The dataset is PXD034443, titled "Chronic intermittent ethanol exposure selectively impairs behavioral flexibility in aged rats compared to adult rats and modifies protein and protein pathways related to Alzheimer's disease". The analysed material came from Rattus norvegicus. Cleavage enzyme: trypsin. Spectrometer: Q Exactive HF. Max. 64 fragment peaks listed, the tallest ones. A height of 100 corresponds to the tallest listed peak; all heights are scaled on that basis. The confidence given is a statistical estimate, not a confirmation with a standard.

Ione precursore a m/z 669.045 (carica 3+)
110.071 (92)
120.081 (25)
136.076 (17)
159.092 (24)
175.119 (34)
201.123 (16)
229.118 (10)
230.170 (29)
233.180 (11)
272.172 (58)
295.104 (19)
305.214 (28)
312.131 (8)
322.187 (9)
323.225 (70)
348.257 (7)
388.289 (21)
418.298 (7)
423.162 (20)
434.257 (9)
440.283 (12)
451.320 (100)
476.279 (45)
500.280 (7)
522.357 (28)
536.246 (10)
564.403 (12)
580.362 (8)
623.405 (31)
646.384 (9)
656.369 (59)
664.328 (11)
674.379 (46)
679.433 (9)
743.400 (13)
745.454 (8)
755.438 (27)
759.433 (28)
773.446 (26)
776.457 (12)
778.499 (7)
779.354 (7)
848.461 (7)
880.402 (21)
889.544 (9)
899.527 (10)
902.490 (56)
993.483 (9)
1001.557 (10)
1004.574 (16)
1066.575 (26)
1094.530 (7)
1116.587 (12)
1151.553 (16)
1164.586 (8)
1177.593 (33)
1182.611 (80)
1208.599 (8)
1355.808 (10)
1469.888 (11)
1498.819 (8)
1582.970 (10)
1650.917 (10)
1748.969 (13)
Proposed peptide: [TMTpro]-GNPTVEVDLH[Oxidation]TAK[TMTpro]
How sure: 0.90
Residues the ladder does not order: G1-N2, P3-T4
Annotated peaks: immonium H = 110.071, int. TV = 201.123, int. VE = 229.118, cleaved tag = 305.214, y1 = 451.320, b2 = 476.279, y2 = 522.357, y3 = 623.405, a4 = 646.384, b4-18 = 656.369, b4 = 674.379, a5 = 745.454, b5-18 = 755.438, y4-17 = 759.433, b5 = 773.446, y4 = 776.457, y5 = 889.544, b6 = 902.490, b7 = 1001.557, y6 = 1004.574, b8 = 1116.587